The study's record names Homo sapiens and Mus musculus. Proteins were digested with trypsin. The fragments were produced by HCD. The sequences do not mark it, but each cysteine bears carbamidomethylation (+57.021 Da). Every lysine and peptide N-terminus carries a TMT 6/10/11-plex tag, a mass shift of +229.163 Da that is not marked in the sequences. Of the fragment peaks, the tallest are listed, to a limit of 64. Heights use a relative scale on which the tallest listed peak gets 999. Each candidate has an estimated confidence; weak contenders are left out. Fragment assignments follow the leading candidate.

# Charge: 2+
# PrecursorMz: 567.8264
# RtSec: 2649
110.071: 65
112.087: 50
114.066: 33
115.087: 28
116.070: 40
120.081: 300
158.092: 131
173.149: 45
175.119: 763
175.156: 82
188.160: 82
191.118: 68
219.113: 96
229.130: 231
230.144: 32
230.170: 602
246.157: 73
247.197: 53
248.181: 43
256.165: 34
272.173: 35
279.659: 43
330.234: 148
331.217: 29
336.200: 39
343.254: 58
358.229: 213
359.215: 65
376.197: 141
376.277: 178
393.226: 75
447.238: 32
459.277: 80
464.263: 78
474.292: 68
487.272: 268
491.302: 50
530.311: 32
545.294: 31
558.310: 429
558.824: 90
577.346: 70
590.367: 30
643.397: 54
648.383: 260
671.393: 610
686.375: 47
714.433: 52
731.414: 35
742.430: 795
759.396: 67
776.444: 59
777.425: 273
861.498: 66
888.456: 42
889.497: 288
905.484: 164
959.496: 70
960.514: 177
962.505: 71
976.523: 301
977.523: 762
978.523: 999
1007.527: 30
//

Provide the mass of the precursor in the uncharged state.
With 1.00728 as the proton mass, (m/z − 1.00728) × 2 = 1133.638 Da.

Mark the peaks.
b5 742.43, y1 175.12, b4 671.39, tag ion 230.17, b3 558.31, immonium F 120.08, b6 889.50, y7 777.43, b2 487.27, y6 648.38, y2-NH3 229.13, b1 358.23, a1 330.23, y3-NH3 376.20, y1-NH3 158.09, int. AF 219.11, precursor-H2O++ 558.82, a2 459.28, y4 464.26, y3 393.23, y2 246.16, y5 577.35, int. AF-CO 191.12, a6 861.50, a4 643.40, a5 714.43, immonium R-NH3 112.09, int. ALA 256.17, a3 530.31, y4-NH3 447.24

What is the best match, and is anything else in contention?
QEALAFAR - 0.99